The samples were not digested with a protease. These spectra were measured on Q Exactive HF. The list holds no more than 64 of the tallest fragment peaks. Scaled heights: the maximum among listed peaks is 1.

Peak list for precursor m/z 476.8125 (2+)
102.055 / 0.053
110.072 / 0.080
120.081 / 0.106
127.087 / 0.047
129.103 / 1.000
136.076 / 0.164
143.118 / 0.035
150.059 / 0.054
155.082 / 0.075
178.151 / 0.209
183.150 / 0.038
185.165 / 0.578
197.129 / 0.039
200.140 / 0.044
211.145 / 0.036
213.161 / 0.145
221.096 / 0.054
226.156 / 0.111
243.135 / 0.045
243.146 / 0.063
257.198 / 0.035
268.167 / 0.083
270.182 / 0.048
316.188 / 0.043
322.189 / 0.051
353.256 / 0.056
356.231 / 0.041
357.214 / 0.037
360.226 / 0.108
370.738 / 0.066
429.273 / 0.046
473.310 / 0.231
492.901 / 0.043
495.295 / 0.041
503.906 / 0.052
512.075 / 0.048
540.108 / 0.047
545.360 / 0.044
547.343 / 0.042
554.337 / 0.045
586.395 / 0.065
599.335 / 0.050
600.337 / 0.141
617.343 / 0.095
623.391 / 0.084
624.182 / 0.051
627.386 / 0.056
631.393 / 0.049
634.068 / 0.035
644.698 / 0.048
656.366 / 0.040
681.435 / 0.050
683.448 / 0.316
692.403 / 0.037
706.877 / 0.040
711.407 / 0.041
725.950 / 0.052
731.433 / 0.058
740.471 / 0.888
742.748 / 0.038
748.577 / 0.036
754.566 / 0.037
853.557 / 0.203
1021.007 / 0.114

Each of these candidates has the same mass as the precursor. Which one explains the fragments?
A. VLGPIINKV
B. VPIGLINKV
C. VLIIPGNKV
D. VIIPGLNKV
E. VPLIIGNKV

Answer A: VLGPIINKV. b and y ions matched: 9 for A, 5 for B, 6 for C, 7 for D and 3 for E.

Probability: 99%
Assigned peaks:
360.226	y(3) +NKV
473.310	y(4) +I
586.395	y(5) +I
683.448	y(6) +P
740.471	y(7) +G
370.738	y(7)++
853.557	y(8) +L
213.161	b(2) +VL
270.182	b(3) +G
185.165	a(2)
268.167	internal-LGP
356.231	internal-INK